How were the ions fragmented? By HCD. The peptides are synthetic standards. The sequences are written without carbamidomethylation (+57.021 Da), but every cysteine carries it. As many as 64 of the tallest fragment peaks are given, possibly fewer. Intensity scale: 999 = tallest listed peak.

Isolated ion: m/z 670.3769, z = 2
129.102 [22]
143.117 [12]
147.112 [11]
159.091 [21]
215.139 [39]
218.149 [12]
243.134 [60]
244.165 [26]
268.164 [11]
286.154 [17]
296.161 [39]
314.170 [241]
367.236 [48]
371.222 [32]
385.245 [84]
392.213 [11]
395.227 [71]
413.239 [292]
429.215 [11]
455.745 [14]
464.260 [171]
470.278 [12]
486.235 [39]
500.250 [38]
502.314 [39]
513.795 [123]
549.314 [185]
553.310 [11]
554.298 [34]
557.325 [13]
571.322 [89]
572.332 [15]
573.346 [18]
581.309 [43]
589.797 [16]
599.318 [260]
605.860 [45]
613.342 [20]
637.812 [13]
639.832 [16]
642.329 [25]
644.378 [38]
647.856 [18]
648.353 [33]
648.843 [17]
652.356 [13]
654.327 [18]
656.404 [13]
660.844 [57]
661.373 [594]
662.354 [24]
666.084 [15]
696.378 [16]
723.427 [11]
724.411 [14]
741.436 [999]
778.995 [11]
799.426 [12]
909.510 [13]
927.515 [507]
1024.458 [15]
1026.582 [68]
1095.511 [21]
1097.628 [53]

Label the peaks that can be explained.
147.112 -> y1, 502.314 -> y4, 573.346 -> y5, 644.378 -> y6, 741.436 -> y7, 371.222 -> y7++, 927.515 -> y8, 464.260 -> y8++, 1026.582 -> y9, 513.795 -> y9++, 1097.628 -> y10, 549.314 -> y10++, 605.860 -> y11++, 243.134 -> b2, 314.170 -> b3, 413.239 -> b4, 599.318 -> b5, 129.102 -> y1-H2O, 724.411 -> y7-NH3, 455.745 -> y8-NH3++, 296.161 -> b3-H2O, 395.227 -> b4-H2O, 581.309 -> b5-H2O, 215.139 -> a2, 385.245 -> a4, 571.322 -> a5, 661.373 -> precursor-H2O++, 286.154 -> internal-VW, 470.278 -> internal-LAVW, 159.091 -> imm. W

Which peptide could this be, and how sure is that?
ELAVWPAAAQRK
Certainty: very high, 99%